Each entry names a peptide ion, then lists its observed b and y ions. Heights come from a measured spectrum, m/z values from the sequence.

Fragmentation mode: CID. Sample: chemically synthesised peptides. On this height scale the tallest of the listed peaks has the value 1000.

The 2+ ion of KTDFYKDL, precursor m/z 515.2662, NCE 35
[
1) 230.150 = 60 [b2+]
2) 247.129 = 250 [y2+]
3) 328.158 = 20 [b5++]
4) 345.177 = 170 [b3+]
5) 375.224 = 120 [y3+]
6) 392.205 = 40 [b6++]
7) 400.695 = 70 [y6++]
8) 449.719 = 1000 [b7++]
9) 451.219 = 130 [y7++]
10) 492.245 = 220 [b4+]
11) 538.287 = 90 [y4+]
12) 655.309 = 280 [b5+]
13) 685.356 = 260 [y5+]
14) 783.404 = 530 [b6+]
15) 800.383 = 330 [y6+]
16) 898.430 = 70 [b7+]
17) 901.430 = 830 [y7+]
]

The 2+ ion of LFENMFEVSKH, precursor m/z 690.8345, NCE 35
[
1) 261.160 = 250 [b2+]
2) 284.172 = 71 [y2+]
3) 371.204 = 214 [y3+]
4) 373.695 = 36 [y6++]
5) 390.202 = 143 [b3+]
6) 470.272 = 322 [y4+]
7) 496.237 = 214 [y8++]
8) 504.245 = 107 [b4+]
9) 560.758 = 322 [y9++]
10) 599.315 = 322 [y5+]
11) 613.300 = 179 [b10++]
12) 634.292 = 1000 [y10++]
13) 635.286 = 428 [b5+]
14) 746.383 = 821 [y6+]
15) 782.354 = 143 [b6+]
16) 877.424 = 393 [y7+]
17) 911.397 = 143 [b7+]
18) 991.467 = 679 [y8+]
19) 1010.465 = 250 [b8+]
20) 1097.497 = 107 [b9+]
21) 1120.509 = 643 [y9+]
22) 1225.592 = 464 [b10+]
23) 1267.578 = 36 [y10+]
]

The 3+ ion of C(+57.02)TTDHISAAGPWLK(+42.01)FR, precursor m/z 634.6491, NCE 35
[
1) 262.086 = 10 [b2+]
2) 303.192 = 10 [y4++]
3) 322.187 = 110 [y2+]
4) 396.232 = 20 [y5++]
5) 408.171 = 40 [b7++]
6) 443.690 = 50 [b8++]
7) 444.758 = 1000 [y6++]
8) 473.269 = 380 [y7++]
9) 479.208 = 100 [b9++]
10) 492.293 = 370 [y3+]
11) 507.719 = 200 [b10++]
12) 508.787 = 90 [y8++]
13) 544.306 = 50 [y9++]
14) 556.245 = 80 [b11++]
15) 587.822 = 30 [y10++]
16) 605.377 = 230 [y4+]
17) 615.219 = 50 [b5+]
18) 649.285 = 130 [b12++]
19) 705.827 = 140 [b13++]
20) 712.893 = 10 [y12++]
21) 728.303 = 40 [b6+]
22) 770.407 = 10 [y13++]
23) 790.880 = 90 [b14++]
24) 791.456 = 160 [y5+]
25) 815.335 = 60 [b7+]
26) 820.931 = 50 [y14++]
27) 864.414 = 70 [b15++]
28) 871.455 = 10 [y15++]
29) 886.372 = 70 [b8+]
30) 888.509 = 310 [y6+]
31) 945.531 = 180 [y7+]
32) 957.409 = 230 [b9+]
33) 1014.431 = 410 [b10+]
34) 1016.568 = 40 [y8+]
35) 1087.605 = 10 [y9+]
36) 1174.637 = 10 [y10+]
]

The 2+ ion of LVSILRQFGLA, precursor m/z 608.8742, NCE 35
[
1) 203.139 = 50 [y2+]
2) 213.160 = 80 [b2+]
3) 260.160 = 60 [y3+]
4) 300.192 = 40 [b3+]
5) 402.740 = 10 [y7++]
6) 407.229 = 80 [y4+]
7) 413.276 = 40 [b4+]
8) 459.282 = 20 [y8++]
9) 479.298 = 40 [b8++]
10) 502.798 = 230 [y9++]
11) 507.808 = 420 [b9++]
12) 526.360 = 70 [b5+]
13) 535.287 = 120 [y5+]
14) 552.332 = 60 [y10++]
15) 564.350 = 1000 [b10++]
16) 682.461 = 120 [b6+]
17) 691.389 = 280 [y6+]
18) 804.473 = 300 [y7+]
19) 810.520 = 180 [b7+]
20) 917.557 = 90 [y8+]
21) 957.588 = 400 [b8+]
22) 1004.589 = 480 [y9+]
23) 1014.609 = 310 [b9+]
]

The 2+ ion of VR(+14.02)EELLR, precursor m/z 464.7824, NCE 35
[
1) 175.119 = 580 [y1+]
2) 270.192 = 50 [b2+]
3) 288.203 = 80 [y2+]
4) 321.184 = 20 [b5++]
5) 399.235 = 200 [b3+]
6) 401.287 = 510 [y3+]
7) 415.248 = 70 [y6++]
8) 528.278 = 500 [b4+]
9) 530.330 = 230 [y4+]
10) 641.362 = 660 [b5+]
11) 659.372 = 630 [y5+]
12) 754.446 = 1000 [b6+]
]

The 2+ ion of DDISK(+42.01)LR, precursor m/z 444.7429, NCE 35
[
1) 175.119 = 70 [y1+]
2) 231.061 = 150 [b2+]
3) 288.203 = 230 [y2+]
4) 329.716 = 230 [y5++]
5) 344.145 = 310 [b3+]
6) 387.229 = 20 [y6++]
7) 431.177 = 90 [b4+]
8) 458.309 = 170 [y3+]
9) 545.341 = 1000 [y4+]
10) 601.283 = 70 [b5+]
11) 658.425 = 320 [y5+]
12) 714.367 = 70 [b6+]
]

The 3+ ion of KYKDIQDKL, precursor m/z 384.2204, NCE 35
[
1) 132.102 = 30 [y1+]
2) 260.197 = 100 [y2+]
3) 268.147 = 10 [b4++]
4) 292.166 = 30 [b2+]
5) 308.687 = 70 [y5++]
6) 324.689 = 30 [b5++]
7) 375.224 = 80 [y3+]
8) 430.248 = 60 [y7++]
9) 446.232 = 70 [b7++]
10) 503.282 = 170 [y4+]
11) 511.779 = 1000 [y8++]
12) 535.287 = 10 [b4+]
13) 616.366 = 20 [y5+]
14) 731.393 = 40 [y6+]
15) 891.457 = 20 [b7+]
]

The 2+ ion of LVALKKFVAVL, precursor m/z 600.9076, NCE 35
[
1) 213.160 = 151 [b2+]
2) 231.170 = 76 [y2+]
3) 284.197 = 121 [b3+]
4) 302.207 = 30 [y3+]
5) 327.239 = 30 [b6++]
6) 338.723 = 45 [y6++]
7) 397.281 = 76 [b4+]
8) 401.276 = 91 [y4+]
9) 402.771 = 15 [y7++]
10) 450.307 = 30 [b8++]
11) 459.313 = 30 [y8++]
12) 485.826 = 136 [b9++]
13) 494.831 = 409 [y9++]
14) 525.376 = 273 [b5+]
15) 535.360 = 1000 [b10++]
16) 544.366 = 500 [y10++]
17) 548.344 = 182 [y5+]
18) 653.471 = 15 [b6+]
19) 676.439 = 91 [y6+]
20) 800.539 = 61 [b7+]
21) 804.534 = 106 [y7+]
22) 899.608 = 106 [b8+]
23) 917.618 = 61 [y8+]
24) 970.645 = 151 [b9+]
25) 988.655 = 106 [y9+]
26) 1069.713 = 61 [b10+]
27) 1087.724 = 30 [y10+]
]

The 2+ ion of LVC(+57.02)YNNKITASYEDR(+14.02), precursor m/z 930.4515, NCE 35
[
1) 304.162 = 60 [y2+]
2) 373.190 = 60 [b3+]
3) 433.204 = 30 [y3+]
4) 503.263 = 10 [b8++]
5) 536.254 = 20 [b4+]
6) 548.785 = 10 [y9++]
7) 596.267 = 70 [y4+]
8) 605.807 = 20 [y10++]
9) 650.297 = 40 [b5+]
10) 662.828 = 80 [y11++]
11) 683.299 = 280 [y5+]
12) 744.360 = 100 [y12++]
13) 754.337 = 260 [y6+]
14) 764.340 = 50 [b6+]
15) 778.874 = 10 [b13++]
16) 824.375 = 790 [y13++]
17) 855.384 = 1000 [y7+]
18) 873.909 = 150 [y14++]
19) 892.435 = 110 [b7+]
20) 968.468 = 680 [y8+]
21) 1005.519 = 330 [b8+]
22) 1096.563 = 250 [y9+]
23) 1106.566 = 90 [b9+]
24) 1177.603 = 100 [b10+]
25) 1210.606 = 240 [y10+]
26) 1264.635 = 20 [b11+]
27) 1324.649 = 230 [y11+]
28) 1427.699 = 20 [b12+]
29) 1487.713 = 120 [y12+]
30) 1556.741 = 90 [b13+]
31) 1647.743 = 40 [y13+]
32) 1671.768 = 200 [b14+]
]

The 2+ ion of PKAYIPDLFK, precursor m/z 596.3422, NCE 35
[
1) 226.155 = 250 [b2+]
2) 294.181 = 30 [y2+]
3) 297.192 = 110 [b3+]
4) 407.265 = 210 [y3+]
5) 460.255 = 80 [b4+]
6) 522.292 = 10 [y4+]
7) 547.816 = 310 [y9++]
8) 573.340 = 270 [b5+]
9) 619.345 = 380 [y5+]
10) 732.429 = 170 [y6+]
11) 785.419 = 190 [b7+]
12) 895.492 = 340 [y7+]
13) 898.503 = 50 [b8+]
14) 966.529 = 1000 [y8+]
15) 1045.572 = 80 [b9+]
16) 1094.625 = 10 [y9+]
]

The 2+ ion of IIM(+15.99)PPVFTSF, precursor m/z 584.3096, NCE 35
[
1) 166.086 = 40 [y1+]
2) 227.175 = 30 [b2+]
3) 253.118 = 131 [y2+]
4) 354.166 = 121 [y3+]
5) 374.211 = 182 [b3+]
6) 471.264 = 71 [b4+]
7) 501.234 = 1000 [y4+]
8) 568.316 = 51 [b5+]
9) 667.385 = 515 [b6+]
10) 697.356 = 20 [y6+]
11) 794.408 = 273 [y7+]
12) 814.453 = 242 [b7+]
13) 915.501 = 182 [b8+]
14) 941.444 = 10 [y8+]
15) 1002.533 = 182 [b9+]
]

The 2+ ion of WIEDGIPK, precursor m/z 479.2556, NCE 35
[
1) 244.166 = 270 [y2+]
2) 300.171 = 200 [b2+]
3) 414.271 = 50 [y4+]
4) 429.213 = 30 [b3+]
5) 529.298 = 60 [y5+]
6) 544.240 = 20 [b4+]
7) 658.341 = 1000 [y6+]
8) 714.346 = 90 [b6+]
9) 771.425 = 100 [y7+]
10) 811.398 = 10 [b7+]
]